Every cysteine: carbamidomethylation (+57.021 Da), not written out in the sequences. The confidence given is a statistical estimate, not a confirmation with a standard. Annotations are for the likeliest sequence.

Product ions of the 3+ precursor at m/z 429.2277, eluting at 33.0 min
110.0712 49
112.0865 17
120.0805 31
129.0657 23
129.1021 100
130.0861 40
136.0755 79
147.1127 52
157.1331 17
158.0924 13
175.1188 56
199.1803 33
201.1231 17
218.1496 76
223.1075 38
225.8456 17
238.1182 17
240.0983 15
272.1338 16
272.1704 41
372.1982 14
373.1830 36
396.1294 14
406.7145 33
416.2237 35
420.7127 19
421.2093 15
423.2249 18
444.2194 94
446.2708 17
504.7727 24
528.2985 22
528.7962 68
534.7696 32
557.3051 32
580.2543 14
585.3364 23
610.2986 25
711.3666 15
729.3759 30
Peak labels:
y1	147.1127
y2	218.1496
y7	729.3759
b2	272.1338
b3	373.1830
b4	444.2194
b5	557.3051
b10^2+	534.7696
y1-H2O	129.1021
y1-NH3	130.0861
y2-NH3	201.1231
y7-H2O	711.3666
b8-H2O^2+	420.7127
b8-NH3^2+	421.2093
a4	416.2237
prec-H2O^3+	423.2249
immonium R-NH3	112.0865
Putative IDs:
- RDTALETALN[-17.0265]AK	moderate, 65%
Neutral mass: 1284.661 Da

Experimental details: The sample is from Homo sapiens. Sample details: strain: Expi293F; material: purified recombinant PBAF complex bound to acetylated nucleosome; treatment: DSS cross-linking with ADP-BeF3. Peptides were generated by digestion with trypsin. The instrument in this experiment was Q Exactive; ions were fragmented by HCD.